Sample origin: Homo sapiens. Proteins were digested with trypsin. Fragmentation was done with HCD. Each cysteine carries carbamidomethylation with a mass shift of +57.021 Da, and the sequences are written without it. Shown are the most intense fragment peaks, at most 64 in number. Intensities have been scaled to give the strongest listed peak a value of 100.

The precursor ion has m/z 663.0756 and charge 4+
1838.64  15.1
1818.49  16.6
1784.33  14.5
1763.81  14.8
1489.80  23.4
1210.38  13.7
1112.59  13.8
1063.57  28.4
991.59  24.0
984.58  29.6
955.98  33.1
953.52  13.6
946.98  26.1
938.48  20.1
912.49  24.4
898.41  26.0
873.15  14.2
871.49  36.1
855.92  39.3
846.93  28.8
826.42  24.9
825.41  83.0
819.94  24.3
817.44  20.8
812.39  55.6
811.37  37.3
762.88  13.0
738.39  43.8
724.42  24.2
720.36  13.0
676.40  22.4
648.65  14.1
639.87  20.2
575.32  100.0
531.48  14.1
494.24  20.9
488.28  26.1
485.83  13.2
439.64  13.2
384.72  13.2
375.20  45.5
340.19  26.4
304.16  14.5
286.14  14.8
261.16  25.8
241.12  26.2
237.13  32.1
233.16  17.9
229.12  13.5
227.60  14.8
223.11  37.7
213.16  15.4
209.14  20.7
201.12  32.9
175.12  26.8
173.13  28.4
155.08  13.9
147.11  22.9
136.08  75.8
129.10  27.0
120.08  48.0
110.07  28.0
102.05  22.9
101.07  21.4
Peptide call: HVQETTDSILSHFQSLSYSLAER at M+1, good
Mods: none
Calculated monoisotopic mass: 2647.2878 Da
Backbone bonds with an ion: 14 of 22
Source protein: Microtubule-actin cross-linking factor 1, isoforms 1/2/3/4/5 (MACF1, Q9UPN3)
Species: Homo sapiens
Measured neutral mass: 2648.273 Da (M+1 peak)
Residues whose order the peaks leave open: H1-V2, Q3-E4, T5-D7, S11-Q14
Fragment annotation: {"y(1)+": 175.12, "y(2)+": 304.16, "y(3)+": 375.20, "y(4)+": 488.28, "y(5)+": 575.32, "y(6)+": 738.39, "y(7)+": 825.41, "y(8)+": 938.48, "y(13)++": 762.88, "b(2)+": 237.13, "b(4)+": 494.24, "b(7)+": 811.37, "b(8)+": 898.41, "b(14)++": 812.39, "b(15)++": 855.92, "b(17)++": 955.98, "y(6)-H2O+": 720.36, "a(2)+": 209.14, "SI-CO internal": 173.13, "SI internal": 201.12, "imm. Q": 101.07, "imm. E": 102.05, "imm. H": 110.07, "imm. F": 120.08, "imm. Y": 136.08}